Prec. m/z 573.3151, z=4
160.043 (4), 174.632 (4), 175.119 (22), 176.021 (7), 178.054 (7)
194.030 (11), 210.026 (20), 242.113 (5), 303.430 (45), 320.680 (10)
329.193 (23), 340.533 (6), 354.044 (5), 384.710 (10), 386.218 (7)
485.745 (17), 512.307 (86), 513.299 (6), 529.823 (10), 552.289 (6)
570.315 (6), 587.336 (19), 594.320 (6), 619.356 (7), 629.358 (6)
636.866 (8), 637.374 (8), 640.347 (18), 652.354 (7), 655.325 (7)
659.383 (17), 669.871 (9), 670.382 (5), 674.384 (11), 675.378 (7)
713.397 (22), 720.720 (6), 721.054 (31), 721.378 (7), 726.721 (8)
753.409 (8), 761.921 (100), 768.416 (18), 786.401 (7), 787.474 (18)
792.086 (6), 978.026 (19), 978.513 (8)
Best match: IQRNQQPSTVDLRLEHLSR (0.90)
Chemical formula: C96H164N34O31
Calculated monoisotopic mass: 2289.2302 Da
Backbone bonds with an ion: 6 of 18
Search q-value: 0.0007
Source protein: Uncharacterized protein (Dvir\GJ10887, B4M473)
Order taken from the database: I1-Q5, S8-T9, V10-D11, L12-S18
Marked peaks:
175.119 → y(1)
320.680 → b(5)^2
384.710 → b(6)^2
512.307 → y(8)^2
619.356 → y(10)^2
640.347 → b(5)
713.397 → y(12)^2
753.409 → y(13)-NH3^2
761.921 → y(13)^2
768.416 → b(6)

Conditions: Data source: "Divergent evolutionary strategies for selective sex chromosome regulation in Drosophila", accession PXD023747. The sample derives from Drosophila virilis. Sample details: treatment: FLAG pull-down of MSL2vir-FLAG; extract: anti-FLAG affinity purification, on-bead tryptic digest. Protein digestion was performed with trypsin. Tandem mass spectra were obtained on Q Exactive HF by means of HCD fragmentation.